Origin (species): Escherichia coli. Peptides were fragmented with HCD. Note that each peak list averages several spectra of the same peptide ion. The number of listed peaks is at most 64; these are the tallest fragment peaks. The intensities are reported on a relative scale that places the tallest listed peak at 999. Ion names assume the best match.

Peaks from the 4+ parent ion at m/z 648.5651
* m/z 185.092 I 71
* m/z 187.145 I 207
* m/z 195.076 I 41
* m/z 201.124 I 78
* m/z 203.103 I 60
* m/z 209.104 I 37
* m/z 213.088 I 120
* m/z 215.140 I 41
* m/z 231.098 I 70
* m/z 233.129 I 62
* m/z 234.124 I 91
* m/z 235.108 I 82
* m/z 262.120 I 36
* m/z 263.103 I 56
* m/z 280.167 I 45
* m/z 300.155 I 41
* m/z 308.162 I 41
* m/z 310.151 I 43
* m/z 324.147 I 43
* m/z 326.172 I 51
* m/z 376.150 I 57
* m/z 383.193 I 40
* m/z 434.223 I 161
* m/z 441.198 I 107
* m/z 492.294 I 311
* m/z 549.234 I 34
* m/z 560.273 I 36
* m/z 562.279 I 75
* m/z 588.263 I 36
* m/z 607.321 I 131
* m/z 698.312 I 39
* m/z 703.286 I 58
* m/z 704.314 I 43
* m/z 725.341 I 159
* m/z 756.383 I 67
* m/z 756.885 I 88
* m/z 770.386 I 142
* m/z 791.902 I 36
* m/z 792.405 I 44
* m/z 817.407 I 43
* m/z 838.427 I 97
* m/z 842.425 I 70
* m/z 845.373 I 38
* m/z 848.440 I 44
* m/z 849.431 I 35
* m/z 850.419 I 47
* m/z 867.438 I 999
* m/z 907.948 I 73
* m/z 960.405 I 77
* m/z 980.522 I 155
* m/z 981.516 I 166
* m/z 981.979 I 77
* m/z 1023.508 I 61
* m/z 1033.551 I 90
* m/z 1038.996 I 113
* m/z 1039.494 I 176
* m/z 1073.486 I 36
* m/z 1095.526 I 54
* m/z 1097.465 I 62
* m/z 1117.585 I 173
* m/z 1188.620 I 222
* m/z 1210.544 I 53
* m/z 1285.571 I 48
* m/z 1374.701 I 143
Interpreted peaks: 492.294 (y_4) | 607.321 (y_5) | 770.386 (y_6) | 867.438 (y_7) | 434.223 (y_7++) | 980.522 (y_8) | 1117.585 (y_9) | 1188.620 (y_10) | 1374.701 (y_11) | 756.383 (y_12++) | 791.902 (y_13++) | 842.425 (y_14++) | 907.948 (y_15++) | 981.979 (y_16++) | 1039.494 (y_17++) | 300.155 (b_3) | 849.431 (y_7-H2O) | 850.419 (y_7-NH3) | 383.193 (b_4-H2O) | 187.145 (int. TI-CO) | 203.103 (int. ET-CO) | 209.104 (int. AH) | 213.088 (int. ET-H2O) | 215.140 (int. TI) | 231.098 (int. ET) | 235.108 (int. DF-CO) | 263.103 (int. DF) | 310.151 (int. TAH) | 324.147 (int. HW) | 376.150 (int. PYD) | 441.198 (int. MTAH) | 756.885 (y_12++ isotope) | 792.405 (y_13++ isotope) | 981.516 (y_8 isotope)
Suggested sequence: AVETIDF[Deamidated]MTAHWAHLPYDFLGR
Conf.: high
Mods: deamidation on F7 | Molecular formula: C121H171N29O33S | Matched intensity: 70% | Bonds covered: 15 of 21 | Protein: GMP synthase [glutamine-hydrolyzing] (guaA, P04079) | Position in protein: 474-495